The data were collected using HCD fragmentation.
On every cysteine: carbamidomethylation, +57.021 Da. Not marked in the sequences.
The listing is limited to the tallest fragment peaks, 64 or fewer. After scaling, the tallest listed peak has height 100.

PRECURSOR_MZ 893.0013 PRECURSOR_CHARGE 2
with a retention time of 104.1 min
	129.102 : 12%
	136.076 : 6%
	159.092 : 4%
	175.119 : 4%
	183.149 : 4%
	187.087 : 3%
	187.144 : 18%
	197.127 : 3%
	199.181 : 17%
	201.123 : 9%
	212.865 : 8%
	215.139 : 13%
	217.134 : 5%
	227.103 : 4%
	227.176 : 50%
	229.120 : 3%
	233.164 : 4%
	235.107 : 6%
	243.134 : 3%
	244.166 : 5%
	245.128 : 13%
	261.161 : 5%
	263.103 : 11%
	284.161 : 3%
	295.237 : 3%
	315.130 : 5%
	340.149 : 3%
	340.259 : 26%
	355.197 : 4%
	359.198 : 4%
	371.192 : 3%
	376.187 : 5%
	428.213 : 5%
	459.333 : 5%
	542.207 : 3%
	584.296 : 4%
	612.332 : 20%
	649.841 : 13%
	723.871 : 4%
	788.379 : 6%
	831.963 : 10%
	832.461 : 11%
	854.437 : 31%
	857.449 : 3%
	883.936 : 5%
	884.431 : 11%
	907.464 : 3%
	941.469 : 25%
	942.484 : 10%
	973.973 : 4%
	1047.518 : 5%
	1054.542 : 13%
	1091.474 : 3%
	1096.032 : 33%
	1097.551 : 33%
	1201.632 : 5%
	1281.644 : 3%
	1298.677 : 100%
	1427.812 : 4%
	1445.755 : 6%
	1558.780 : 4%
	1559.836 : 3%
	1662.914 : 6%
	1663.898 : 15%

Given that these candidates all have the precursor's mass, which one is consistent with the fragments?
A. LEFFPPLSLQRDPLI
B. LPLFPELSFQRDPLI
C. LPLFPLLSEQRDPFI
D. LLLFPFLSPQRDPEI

Candidate D: LLLFPFLSPQRDPEI. Looking at matched b and y ions, we get 1 for A, 0 for B, 0 for C and 10 for D.

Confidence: 0.99
Assignments: 199.181 = a(2), 201.123 = int. LS, 217.134 = int. FP-CO, 227.103 = int. PE, 227.176 = b(2), 233.164 = int. LF-CO, 243.134 = y(2)-H2O, 245.128 = int. FP, 261.161 = int. LF, 340.259 = b(3), 649.841 = y(11)²⁺, 854.437 = y(7), 941.469 = y(8), 1054.542 = y(9), 1201.632 = y(10), 1281.644 = y(11)-NH3, 1298.677 = y(11), 1427.812 = b(12), 1445.755 = y(12)